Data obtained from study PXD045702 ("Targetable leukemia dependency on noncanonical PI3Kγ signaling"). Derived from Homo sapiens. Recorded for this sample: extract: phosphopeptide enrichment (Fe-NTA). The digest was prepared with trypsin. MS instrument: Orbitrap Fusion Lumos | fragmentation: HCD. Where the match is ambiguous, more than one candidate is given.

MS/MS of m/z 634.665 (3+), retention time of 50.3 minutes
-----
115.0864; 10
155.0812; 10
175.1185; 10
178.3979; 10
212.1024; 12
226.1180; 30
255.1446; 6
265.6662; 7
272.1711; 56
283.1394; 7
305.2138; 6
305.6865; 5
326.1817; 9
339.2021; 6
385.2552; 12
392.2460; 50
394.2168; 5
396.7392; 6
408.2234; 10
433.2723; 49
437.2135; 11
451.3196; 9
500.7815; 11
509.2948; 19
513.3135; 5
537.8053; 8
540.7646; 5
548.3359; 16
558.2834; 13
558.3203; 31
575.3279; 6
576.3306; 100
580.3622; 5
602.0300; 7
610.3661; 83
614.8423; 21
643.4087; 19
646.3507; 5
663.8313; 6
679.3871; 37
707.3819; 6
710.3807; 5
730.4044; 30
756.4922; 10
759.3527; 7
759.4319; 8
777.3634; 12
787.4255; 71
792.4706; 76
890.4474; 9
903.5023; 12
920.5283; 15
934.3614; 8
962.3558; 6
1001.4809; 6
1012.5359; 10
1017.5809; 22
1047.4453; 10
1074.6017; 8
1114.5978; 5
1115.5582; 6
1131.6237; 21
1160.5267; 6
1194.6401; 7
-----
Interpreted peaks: 155.0812 -> internal PG, 175.1185 -> y1, 212.1024 -> internal PGG, 226.1180 -> internal PQ, 255.1446 -> y2-NH3, 272.1711 -> y2, 283.1394 -> internal GPQ, 305.2138 -> tag ion, 305.6865 -> y5^2, 339.2021 -> internal PQL, 385.2552 -> y3, 392.2460 -> b1, 396.7392 -> y7-H3PO4^2, 437.2135 -> y7-NH3^2, 509.2948 -> y9-H3PO4^2, 513.3135 -> y4, 537.8053 -> y10-H3PO4^2, 548.3359 -> a3, 558.2834 -> y9^2, 558.3203 -> b3-H2O, 576.3306 -> b3, 610.3661 -> y5, 614.8423 -> y12-H3PO4^2, 663.8313 -> y12^2, 679.3871 -> y6-H3PO4, 730.4044 -> b5, 759.3527 -> y6-H2O, 759.4319 -> a6, 777.3634 -> y6, 787.4255 -> b6, 792.4706 -> y7-H3PO4, 890.4474 -> y7, 920.5283 -> y8-H3PO4, 1001.4809 -> y8-NH3, 1012.5359 -> b8, 1017.5809 -> y9-H3PO4, 1074.6017 -> y10-H3PO4, 1115.5582 -> y9, 1131.6237 -> y11-H3PO4, 1194.6401 -> b10-H3PO4
Leading candidate: (tmtpro)-SPSPGGPQLS(ph)PQLPR - very strong
Modifications: a TMTpro tag on the N-terminus and phosphorylation on S10
Formula: C74[13C]7H134N21[15N]2O27P
Intensity explained: 79%
Cleavages seen: 11 of 14
Protein match: Nck-associated protein 5-like (NCKAP5L, Q9HCH0)
Location: 468-482
Taxon: Homo sapiens
Precursor neutral mass: 1900.973 Da